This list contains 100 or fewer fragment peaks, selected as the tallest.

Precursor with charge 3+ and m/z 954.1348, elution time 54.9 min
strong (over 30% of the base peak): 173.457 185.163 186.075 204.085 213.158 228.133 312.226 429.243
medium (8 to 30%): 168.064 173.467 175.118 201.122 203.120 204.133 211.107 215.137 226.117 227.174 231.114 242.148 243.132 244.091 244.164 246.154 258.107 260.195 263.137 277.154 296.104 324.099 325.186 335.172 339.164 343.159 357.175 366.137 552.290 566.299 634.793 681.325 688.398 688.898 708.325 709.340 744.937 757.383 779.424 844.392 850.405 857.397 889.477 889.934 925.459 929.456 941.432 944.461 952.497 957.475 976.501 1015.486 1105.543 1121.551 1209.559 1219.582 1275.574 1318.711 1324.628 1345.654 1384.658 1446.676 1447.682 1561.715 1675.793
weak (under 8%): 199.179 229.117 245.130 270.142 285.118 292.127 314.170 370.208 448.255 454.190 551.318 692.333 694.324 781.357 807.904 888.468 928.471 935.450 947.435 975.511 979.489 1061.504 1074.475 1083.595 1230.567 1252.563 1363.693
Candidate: IVVMSDGEVQQIDTPQYLYDHPANK, almost certain, 99%
Monoisotopic mass: 2859.3749 Da; Matched intensity: 30%; Bonds covered: 12 of 24; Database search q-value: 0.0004; Neutral mass: 2859.383 Da
Annotated peaks: a2 (185.16), b2 (213.16), b3 (312.23), internal EVQ-H2O (339.16), internal EVQ (357.18), internal QQI (370.21), y4 (429.24), y5 (566.30), y6 (681.33), y13(2+) (781.36), y7 (844.39), y8 (957.48), y17(2+) (1015.49), y21(2+) (1209.56), y10-H2O (1230.57), y23(2+) (1324.63), y11 (1345.65), y12 (1446.68), y12 iso1 (1447.68), y13 (1561.72)

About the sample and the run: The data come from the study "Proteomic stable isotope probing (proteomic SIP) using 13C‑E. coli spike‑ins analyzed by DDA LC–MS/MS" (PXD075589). Sample conditions: organism: mouse gut microbiome with Escherichia coli spike-in; material: feces peptides spiked with E. coli peptides; treatment: 13C-labeled E. coli peptide spike-in; dose: 50 atom% 13C. Digestion was done with trypsin. Recorded with HCD fragmentation (instrument: Orbitrap Fusion).